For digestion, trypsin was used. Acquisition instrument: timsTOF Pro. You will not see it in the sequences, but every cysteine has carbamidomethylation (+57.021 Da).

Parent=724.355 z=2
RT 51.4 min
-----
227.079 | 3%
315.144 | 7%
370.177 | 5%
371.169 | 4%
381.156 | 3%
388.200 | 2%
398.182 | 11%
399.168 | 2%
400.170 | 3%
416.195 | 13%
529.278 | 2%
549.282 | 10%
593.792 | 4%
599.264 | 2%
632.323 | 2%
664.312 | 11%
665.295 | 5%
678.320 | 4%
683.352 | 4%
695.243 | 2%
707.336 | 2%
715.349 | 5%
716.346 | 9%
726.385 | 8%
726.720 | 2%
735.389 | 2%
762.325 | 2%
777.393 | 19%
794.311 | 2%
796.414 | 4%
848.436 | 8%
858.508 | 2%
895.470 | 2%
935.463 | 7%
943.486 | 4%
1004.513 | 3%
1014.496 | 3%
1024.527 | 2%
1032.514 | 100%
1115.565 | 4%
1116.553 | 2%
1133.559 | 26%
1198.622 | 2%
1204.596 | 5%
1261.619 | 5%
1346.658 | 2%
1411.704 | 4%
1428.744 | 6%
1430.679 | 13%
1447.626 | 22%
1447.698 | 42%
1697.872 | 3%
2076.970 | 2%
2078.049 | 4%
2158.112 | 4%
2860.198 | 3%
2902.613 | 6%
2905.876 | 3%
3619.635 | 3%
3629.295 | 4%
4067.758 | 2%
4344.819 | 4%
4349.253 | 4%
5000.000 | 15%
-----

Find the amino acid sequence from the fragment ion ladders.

With a charge of 2+, the precursor at m/z 724.355 amounts to 1446.695 Da as a neutral molecule.

Starting from water plus a proton (19.018), the y series reads from the C-terminus:
y(n) 549.282: +530.264 = a stretch of undetermined residues
y(n) 664.312: +115.030 = D
y(n) 777.393: +113.081 = L/I
y(n) 848.436: +71.043 = A
y(n) 935.463: +87.027 = S
y(n) 1032.514: +97.051 = P
y(n) 1133.559: +101.045 = T
y(n) 1204.596: +71.037 = A
y(n) 1261.619: +57.023 = G
Subtract the last y ion from the whole peptide (MH+): 186.08 = W

Take a proton (1.007) as the start and read the b series from the N-terminus:
b(n) 315.144: +314.137 = a gap consistent with Q + W
b(n) 416.195: +101.051 = T

Result: WGATPSALD[530.264], incomplete where a mass is shown. L stands for leucine or isoleucine, which have the same mass.

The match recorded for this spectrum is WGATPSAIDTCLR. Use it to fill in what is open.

TC(cam)LR weighs 530.264, for the gap of 530.264.
Whole peptide: calculated 1446.693 Da, measured 1446.695.

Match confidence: 0.99
Fragment matches:
ion	m/z
y4	549.282
y5	664.312
y6	777.393
y7	848.436
y8	935.463
y9	1032.514
y10	1133.559
y11	1204.596
y12	1261.619
b3	315.144
b4	416.195
y9-18	1014.496
y10-18	1115.565
y10-17	1116.553
y11-18^2	593.792
b4-18	398.182
a4	388.200
precursor-18^2	715.349
precursor	1447.698